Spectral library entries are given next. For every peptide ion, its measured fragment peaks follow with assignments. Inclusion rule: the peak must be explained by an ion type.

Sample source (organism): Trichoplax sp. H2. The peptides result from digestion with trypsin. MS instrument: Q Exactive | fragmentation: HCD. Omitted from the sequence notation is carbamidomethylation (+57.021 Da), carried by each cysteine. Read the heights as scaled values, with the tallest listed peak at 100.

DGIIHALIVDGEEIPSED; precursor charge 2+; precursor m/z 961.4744
1475.775; 30 b14
1362.697; 31 b13
1344.669; 3 b13-H2O
1233.658; 8 b12
1047.579; 11 b10
932.555; 13 b9
833.487; 23 b8
720.405; 14 b7
607.319; 11 b6
536.280; 2 b5
447.172; 100 y4
429.160; 8 y4-H2O
350.118; 11 y3
314.133; 12 internal PSE
296.123; 13 internal PSE-H2O
263.087; 14 y2
245.076; 22 y2-H2O
217.082; 9 internal SE
185.092; 22 internal PS
167.080; 4 internal PS-H2O
157.097; 3 internal PS-CO
Match confidence: confident